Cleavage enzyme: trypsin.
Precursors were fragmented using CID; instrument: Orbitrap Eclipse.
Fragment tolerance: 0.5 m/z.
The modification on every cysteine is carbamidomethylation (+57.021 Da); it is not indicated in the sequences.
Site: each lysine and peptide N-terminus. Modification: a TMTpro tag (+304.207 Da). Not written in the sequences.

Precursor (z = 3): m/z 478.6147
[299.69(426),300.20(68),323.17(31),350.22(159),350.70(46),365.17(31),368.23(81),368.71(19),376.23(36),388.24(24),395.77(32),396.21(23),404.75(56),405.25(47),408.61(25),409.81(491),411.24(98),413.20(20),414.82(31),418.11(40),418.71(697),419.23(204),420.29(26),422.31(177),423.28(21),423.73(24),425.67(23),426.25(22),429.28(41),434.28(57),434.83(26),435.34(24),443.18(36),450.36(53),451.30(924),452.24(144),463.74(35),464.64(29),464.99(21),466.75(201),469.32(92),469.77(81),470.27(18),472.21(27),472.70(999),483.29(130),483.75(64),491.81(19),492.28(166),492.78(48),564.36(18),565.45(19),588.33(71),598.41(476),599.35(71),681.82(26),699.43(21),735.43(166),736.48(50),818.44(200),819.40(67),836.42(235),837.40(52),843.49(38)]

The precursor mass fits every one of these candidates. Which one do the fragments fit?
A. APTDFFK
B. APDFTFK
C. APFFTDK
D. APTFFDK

B, that is, APDFTFK. Matched b and y ions stand at 5 for A, 10 for B, 2 for C and 2 for D.

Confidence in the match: 0.98
Peak annotations: 299.69 (y2^2+); 350.22 (y3^2+); 368.23 (b4^2+); 376.23 (b1); 409.81 (b5-18^2+); 418.71 (b5^2+); 423.73 (y4^2+); 434.28 (y1-17); 451.30 (y1); 452.24 (y1 iso1); 472.70 (p-18^3+); 483.29 (b6-18^2+); 492.28 (b6^2+); 588.33 (b3); 598.41 (y2); 599.35 (y2 iso1); 699.43 (y3); 735.43 (b4); 736.48 (b4 iso1); 818.44 (b5-18); 819.40 (b5-18 iso1); 836.42 (b5); 837.40 (b5 iso1)